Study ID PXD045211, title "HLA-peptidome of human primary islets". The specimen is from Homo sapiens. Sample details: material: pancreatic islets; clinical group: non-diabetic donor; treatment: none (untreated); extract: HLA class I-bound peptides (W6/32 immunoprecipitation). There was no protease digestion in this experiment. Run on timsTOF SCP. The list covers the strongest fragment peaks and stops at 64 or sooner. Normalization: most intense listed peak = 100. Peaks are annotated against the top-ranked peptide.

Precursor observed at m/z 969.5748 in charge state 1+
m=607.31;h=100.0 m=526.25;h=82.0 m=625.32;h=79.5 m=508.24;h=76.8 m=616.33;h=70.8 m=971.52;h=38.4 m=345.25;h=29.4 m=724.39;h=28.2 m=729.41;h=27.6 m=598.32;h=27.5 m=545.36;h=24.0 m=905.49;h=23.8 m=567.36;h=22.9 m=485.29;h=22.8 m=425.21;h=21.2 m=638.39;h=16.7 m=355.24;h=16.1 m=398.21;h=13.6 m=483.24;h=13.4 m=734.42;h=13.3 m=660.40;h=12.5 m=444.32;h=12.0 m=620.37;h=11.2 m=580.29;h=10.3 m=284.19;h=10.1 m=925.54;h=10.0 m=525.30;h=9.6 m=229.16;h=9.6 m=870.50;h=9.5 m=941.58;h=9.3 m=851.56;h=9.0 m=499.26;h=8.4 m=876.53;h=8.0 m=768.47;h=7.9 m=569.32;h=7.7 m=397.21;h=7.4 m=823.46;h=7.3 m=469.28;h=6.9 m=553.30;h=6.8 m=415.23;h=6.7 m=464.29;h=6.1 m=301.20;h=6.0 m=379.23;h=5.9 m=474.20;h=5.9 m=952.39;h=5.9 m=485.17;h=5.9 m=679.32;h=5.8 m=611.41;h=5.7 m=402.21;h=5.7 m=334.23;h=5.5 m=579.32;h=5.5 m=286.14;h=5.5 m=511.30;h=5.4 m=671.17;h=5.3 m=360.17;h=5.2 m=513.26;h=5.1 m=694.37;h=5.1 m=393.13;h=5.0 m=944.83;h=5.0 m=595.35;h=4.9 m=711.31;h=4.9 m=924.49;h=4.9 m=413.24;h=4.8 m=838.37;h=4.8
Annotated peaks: 345.25 (y3 +VKV), 444.32 (y4 +V), 545.36 (y5 +T), 660.40 (y6 +D), 425.21 (b4), 526.25 (b5 +T), 625.32 (b6 +V), 724.39 (b7 +V), 508.24 (b5-H2O), 607.31 (b6-H2O), 397.21 (a4), 415.23 (int(VVDT))
Proposed sequence: (pyro)-QVVDTVVKV
Confidence: secure, 99%
Molecular formula: C44H76N10O14
Error: +13.7 ppm
Backbone bonds with an ion: 5 of 8
From protein: Prospero homeobox protein 1 (PROX1, Q92786)
Protein positions: 362-370
Taxon: Homo sapiens
Order not fixed by the main ion series: Q1-V3, K8-V9